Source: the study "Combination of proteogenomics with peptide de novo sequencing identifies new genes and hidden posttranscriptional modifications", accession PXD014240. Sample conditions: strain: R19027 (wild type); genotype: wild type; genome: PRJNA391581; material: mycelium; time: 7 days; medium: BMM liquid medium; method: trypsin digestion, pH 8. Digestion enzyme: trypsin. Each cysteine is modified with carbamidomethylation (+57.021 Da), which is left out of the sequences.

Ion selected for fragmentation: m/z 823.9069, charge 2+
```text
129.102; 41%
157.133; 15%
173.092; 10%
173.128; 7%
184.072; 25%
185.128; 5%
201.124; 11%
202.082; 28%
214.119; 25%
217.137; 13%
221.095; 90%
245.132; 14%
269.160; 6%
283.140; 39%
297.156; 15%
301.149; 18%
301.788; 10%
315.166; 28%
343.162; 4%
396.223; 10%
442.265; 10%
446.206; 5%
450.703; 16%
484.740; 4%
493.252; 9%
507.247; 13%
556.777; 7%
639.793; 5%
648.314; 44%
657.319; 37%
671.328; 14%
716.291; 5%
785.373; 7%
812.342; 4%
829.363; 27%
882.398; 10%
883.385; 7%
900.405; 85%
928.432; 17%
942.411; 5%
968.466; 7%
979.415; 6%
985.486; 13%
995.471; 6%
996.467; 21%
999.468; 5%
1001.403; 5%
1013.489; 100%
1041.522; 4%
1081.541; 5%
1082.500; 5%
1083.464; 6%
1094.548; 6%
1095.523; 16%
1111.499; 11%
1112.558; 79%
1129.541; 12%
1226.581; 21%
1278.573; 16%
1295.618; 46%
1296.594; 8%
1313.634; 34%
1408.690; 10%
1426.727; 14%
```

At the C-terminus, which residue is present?
Alanine, symbol A.

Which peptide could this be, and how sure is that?
  ALKENDNDIVNSIMA (confidence 0.99)

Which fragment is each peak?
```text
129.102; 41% ?
157.133; 15% a(2)
173.092; 10% ?
173.128; 7% SI-CO internal
184.072; 25% NS-H2O internal
185.128; 5% b(2)
201.124; 11% SI internal
202.082; 28% NS internal
214.119; 25% VN internal
217.137; 13% IM-CO internal
221.095; 90% y(2)
245.132; 14% IM internal
269.160; 6% ?
283.140; 39% VNS-H2O internal
297.156; 15% NSI-H2O internal
301.149; 18% VNS internal
301.788; 10% ?
315.166; 28% NSI internal
343.162; 4% NDI internal
396.223; 10% ?
442.265; 10% b(4)
446.206; 5% NSIM internal
450.703; 16% b(8)++
484.740; 4% ?
493.252; 9% ?
507.247; 13% b(9)++
556.777; 7% b(10)++
639.793; 5% ?
648.314; 44% b(12)-H2O++
657.319; 37% b(12)++
671.328; 14% b(6)
716.291; 5% ?
785.373; 7% b(7)
812.342; 4% ?
829.363; 27% ?
882.398; 10% b(8)-H2O
883.385; 7% b(8)-NH3
900.405; 85% b(8)
928.432; 17% ?
942.411; 5% ?
968.466; 7% ?
979.415; 6% ?
985.486; 13% ?
995.471; 6% b(9)-H2O
996.467; 21% b(9)-NH3
999.468; 5% ?
1001.403; 5% ?
1013.489; 100% b(9)
1041.522; 4% ?
1081.541; 5% ?
1082.500; 5% ?
1083.464; 6% ?
1094.548; 6% b(10)-H2O
1095.523; 16% b(10)-NH3
1111.499; 11% ?
1112.558; 79% b(10)
1129.541; 12% ?
1226.581; 21% ?
1278.573; 16% ?
1295.618; 46% b(12)-H2O
1296.594; 8% b(12)-NH3
1313.634; 34% b(12)
1408.690; 10% b(13)-H2O
1426.727; 14% b(13)
```

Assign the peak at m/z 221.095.
The ion observed at m/z 221.095 is y(2). It represents the last 2 residues (MA), charge 1+.

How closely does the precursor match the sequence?
Against the calculated m/z of 823.9063, the error is +0.7 ppm.